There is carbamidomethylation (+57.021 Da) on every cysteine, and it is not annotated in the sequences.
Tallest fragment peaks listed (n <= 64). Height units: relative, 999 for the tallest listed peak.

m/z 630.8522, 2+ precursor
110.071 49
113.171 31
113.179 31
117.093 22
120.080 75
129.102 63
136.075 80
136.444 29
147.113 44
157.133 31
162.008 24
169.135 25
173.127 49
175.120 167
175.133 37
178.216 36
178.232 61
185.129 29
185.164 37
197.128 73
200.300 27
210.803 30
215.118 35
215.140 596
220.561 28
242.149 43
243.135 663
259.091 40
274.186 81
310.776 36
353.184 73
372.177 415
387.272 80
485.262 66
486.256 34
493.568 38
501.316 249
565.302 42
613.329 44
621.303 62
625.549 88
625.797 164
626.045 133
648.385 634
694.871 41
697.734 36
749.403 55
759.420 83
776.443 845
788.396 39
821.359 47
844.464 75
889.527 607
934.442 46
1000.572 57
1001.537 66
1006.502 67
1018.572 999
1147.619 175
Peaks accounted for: 120.080 is Imm-F | 175.120 is y1 | 215.140 is a2 | 242.149 is internal LQ | 243.135 is b2 | 274.186 is y2 | 372.177 is b3 | 387.272 is y3 | 485.262 is b4 | 501.316 is y4 | 565.302 is y9-18^2 | 648.385 is y5 | 759.420 is y6-17 | 776.443 is y6 | 889.527 is y7 | 1001.537 is y8-17 | 1018.572 is y8 | 1147.619 is y9
Suggested sequence: LEELQFNLVR, probability 99%
Mods: none; Formula: C57H93N15O17; Calculated mass: 1259.6874 Da; Precursor mass error: +2.0 ppm; Explained intensity: 74%; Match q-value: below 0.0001; Precursor neutral mass: 1259.690 Da; Residues whose order the peaks leave open: none

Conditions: enzyme=trypsin. Which instrument and fragmentation? Orbitrap Fusion Lumos and HCD.